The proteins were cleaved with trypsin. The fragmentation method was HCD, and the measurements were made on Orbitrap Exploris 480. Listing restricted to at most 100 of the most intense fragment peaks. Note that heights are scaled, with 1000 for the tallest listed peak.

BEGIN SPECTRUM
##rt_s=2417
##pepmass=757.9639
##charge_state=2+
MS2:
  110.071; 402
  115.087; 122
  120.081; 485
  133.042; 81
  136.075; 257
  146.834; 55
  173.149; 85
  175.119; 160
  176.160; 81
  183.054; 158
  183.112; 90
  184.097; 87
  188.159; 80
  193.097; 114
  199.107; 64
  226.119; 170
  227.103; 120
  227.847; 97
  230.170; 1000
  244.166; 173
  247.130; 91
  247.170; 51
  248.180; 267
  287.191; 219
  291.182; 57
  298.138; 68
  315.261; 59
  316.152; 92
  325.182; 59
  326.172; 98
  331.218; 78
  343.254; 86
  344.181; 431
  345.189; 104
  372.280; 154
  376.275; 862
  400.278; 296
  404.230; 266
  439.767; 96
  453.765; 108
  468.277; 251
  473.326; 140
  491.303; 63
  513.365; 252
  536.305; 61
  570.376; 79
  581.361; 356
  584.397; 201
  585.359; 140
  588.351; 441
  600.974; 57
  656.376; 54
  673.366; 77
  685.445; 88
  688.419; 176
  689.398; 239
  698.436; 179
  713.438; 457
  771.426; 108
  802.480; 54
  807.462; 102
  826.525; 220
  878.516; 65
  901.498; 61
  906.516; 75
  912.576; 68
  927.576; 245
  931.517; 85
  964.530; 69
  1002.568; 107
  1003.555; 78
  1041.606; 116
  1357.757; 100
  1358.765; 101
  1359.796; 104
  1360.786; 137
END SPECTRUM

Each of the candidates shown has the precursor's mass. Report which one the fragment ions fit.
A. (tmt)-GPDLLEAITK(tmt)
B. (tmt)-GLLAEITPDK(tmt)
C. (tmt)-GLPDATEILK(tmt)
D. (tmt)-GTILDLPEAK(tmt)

(tmt)-GLLAEITPDK(tmt) (B). b and y ions that find a matching peak: 2 for A, 14 for B, 3 for C and 2 for D.

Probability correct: 99%
Peak identities:
  230.170 tag ion
  376.275 y1
  713.438 b5
  588.351 y3
  344.181 internal EIT
  400.278 b2
  513.365 b3
  927.576 b7
  689.398 y4
  826.525 b6
  287.191 b1
  584.397 b4
  372.280 a2
  1002.568 y7
  326.172 internal EIT-H2O
  685.445 a5
  931.517 y6
  491.303 y2
  802.480 y5